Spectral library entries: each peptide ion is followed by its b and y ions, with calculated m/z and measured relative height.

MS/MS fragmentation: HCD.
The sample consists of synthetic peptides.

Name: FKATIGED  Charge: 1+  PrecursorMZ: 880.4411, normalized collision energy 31
263.087; 19.0 y2
276.171; 60.0 b2
320.109; 42.0 y3
347.208; 40.0 b3
433.193; 41.0 y4
448.255; 58.0 b4
534.241; 24.0 y5
561.340; 100.0 b5
605.278; 20.0 y6
618.361; 25.0 b6
747.404; 60.0 b7

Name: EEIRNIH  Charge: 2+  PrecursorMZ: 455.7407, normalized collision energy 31
156.077; 100.0 y1
259.092; 11.0 b2
528.278; 16.0 b4
539.305; 11.0 y4
642.321; 38.0 b5
652.389; 16.0 y5
755.405; 31.0 b6

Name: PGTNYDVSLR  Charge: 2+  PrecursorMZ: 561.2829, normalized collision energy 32
155.081; 42.0 b2
175.119; 22.0 y1
256.129; 22.0 b3
288.203; 7.0 y2
370.172; 11.0 b4
375.235; 29.0 y3
474.303; 52.0 y4
533.235; 6.0 b5
589.330; 60.0 y5
648.262; 9.0 b6
752.394; 54.0 y6
866.437; 49.0 y7
967.484; 45.0 y8
1024.506; 100.0 y9

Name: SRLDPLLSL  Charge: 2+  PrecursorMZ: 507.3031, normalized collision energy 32
132.102; 22.0 y1
219.134; 66.0 y2
244.140; 1.0 b2
285.156; 6.0 b5^2
332.218; 2.0 y3
341.698; 3.0 b6^2
398.240; 5.0 b7^2
441.756; 5.0 b8^2
472.251; 53.0 b4
569.304; 22.0 b5
682.388; 100.0 b6
795.472; 81.0 b7
882.504; 16.0 b8

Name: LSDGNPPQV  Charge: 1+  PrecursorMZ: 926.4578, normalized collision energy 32
246.145; 2.0 y2
343.198; 11.0 y3
440.250; 100.0 y4
487.215; 2.0 b5
584.267; 3.0 b6
809.379; 2.0 b8

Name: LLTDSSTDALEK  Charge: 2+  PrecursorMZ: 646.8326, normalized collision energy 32
147.113; 8.0 y1
227.175; 62.0 b2
276.155; 10.0 y2
328.223; 8.0 b3
389.239; 12.0 y3
443.250; 2.0 b4
460.277; 22.0 y4
533.749; 2.0 y10^2
575.304; 8.0 y5
590.291; 1.0 y11^2
676.351; 12.0 y6
763.383; 19.0 y7
833.389; 1.0 b8
850.415; 40.0 y8
965.442; 34.0 y9
1066.490; 100.0 y10
1179.574; 8.0 y11

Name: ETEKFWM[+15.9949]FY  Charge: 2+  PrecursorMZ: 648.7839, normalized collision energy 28
182.081; 60.0 y1
231.098; 9.0 b2
329.150; 100.0 y2
360.140; 3.0 b3
411.195; 1.0 b6^2
476.185; 25.0 y3
484.713; 14.0 b7^2
488.235; 4.0 b4
558.247; 4.0 b8^2
584.263; 2.0 y8^2
635.304; 10.0 b5
662.264; 7.0 y4
809.333; 3.0 y5
937.428; 12.0 y6
968.418; 39.0 b7
1066.470; 18.0 y7
1115.487; 13.0 b8
1167.518; 3.0 y8

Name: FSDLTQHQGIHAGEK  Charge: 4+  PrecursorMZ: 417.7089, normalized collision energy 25
147.113; 7.0 y1
235.108; 13.0 b2
271.140; 8.0 y5^2
326.170; 4.0 y9^3
333.177; 6.0 y3
350.135; 4.0 b3
356.193; 4.0 y7^2
402.539; 14.0 y11^3
404.214; 14.0 y4
420.222; 3.0 y8^2
422.207; 1.0 b11^3
440.234; 33.0 y12^3
478.576; 50.0 y13^3
488.752; 41.0 y9^2
507.587; 100.0 y14^3
541.273; 13.0 y5
552.781; 11.0 y10^2
564.266; 2.0 b5
603.305; 89.0 y11^2
659.847; 49.0 y12^2
696.836; 6.0 b13^2
711.378; 10.0 y7
717.360; 14.0 y13^2
839.437; 6.0 y8
976.496; 6.0 y9

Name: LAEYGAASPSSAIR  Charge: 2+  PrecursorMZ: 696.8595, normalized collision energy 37
175.119; 20.0 y1
185.128; 64.0 b2
288.203; 3.0 y2
314.171; 22.0 b3
446.272; 3.0 y4
533.304; 3.0 y5
630.357; 55.0 y6
717.389; 54.0 y7
788.426; 61.0 y8
859.463; 33.0 y9
916.485; 100.0 y10
1079.548; 47.0 y11
1208.591; 16.0 y12
1279.628; 5.0 y13

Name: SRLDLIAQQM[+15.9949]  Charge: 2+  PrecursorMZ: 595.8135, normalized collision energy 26
166.053; 38.0 y1
244.140; 3.0 b2
294.112; 46.0 y2
357.224; 2.0 b3
385.232; 5.0 b7^2
422.170; 14.0 y3
449.261; 5.0 b8^2
472.251; 9.0 b4
493.208; 36.0 y4
513.291; 6.0 b9^2
585.336; 22.0 b5
606.292; 7.0 y5
698.420; 100.0 b6
719.376; 2.0 y6
769.457; 55.0 b7
897.515; 69.0 b8
1025.574; 36.0 b9

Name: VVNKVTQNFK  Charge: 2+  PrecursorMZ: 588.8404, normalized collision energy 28
147.113; 16.0 y1
199.144; 32.0 b2
294.181; 10.0 y2
313.187; 15.0 b3
408.224; 11.0 y3
432.751; 9.0 y7^2
441.282; 12.0 b4
442.253; 4.0 b8^2
489.772; 100.0 y8^2
536.283; 8.0 y4
539.306; 40.0 y9^2
540.350; 16.0 b5
637.330; 64.0 y5
641.398; 5.0 b6
736.399; 83.0 y6
769.457; 5.0 b7
864.494; 31.0 y7
883.500; 7.0 b8
978.537; 76.0 y8
1030.568; 3.0 b9
1077.605; 4.0 y9

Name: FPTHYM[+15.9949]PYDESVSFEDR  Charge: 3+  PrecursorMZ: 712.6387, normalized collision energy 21
175.119; 3.0 y1
290.146; 5.0 y2
327.148; 3.0 y5^2
376.682; 5.0 y6^2
397.171; 5.0 b6^2
419.188; 10.0 y3
420.198; 3.0 y7^2
445.697; 2.0 b7^2
484.720; 2.0 y8^2
527.229; 11.0 b8^2
542.233; 2.0 y9^2
566.257; 25.0 y4
584.742; 26.0 b9^2
646.298; 3.0 b5
649.263; 28.0 b10^2
653.289; 100.0 y5
672.291; 22.0 y11^2
692.779; 33.0 b11^2
742.314; 13.0 b12^2
745.809; 1.0 y12^2
752.357; 22.0 y6
785.830; 14.0 b13^2
793.334; 23.0 b6
839.389; 24.0 y7
923.885; 1.0 b15^2
946.394; 3.0 y15^2
968.432; 13.0 y8
981.399; 1.0 b16^2
994.920; 3.0 y16^2
1053.450; 6.0 b8
1083.459; 18.0 y9
1168.477; 4.0 b9
1297.519; 5.0 b10
1343.575; 2.0 y11
1384.551; 6.0 b11
1483.620; 2.0 b12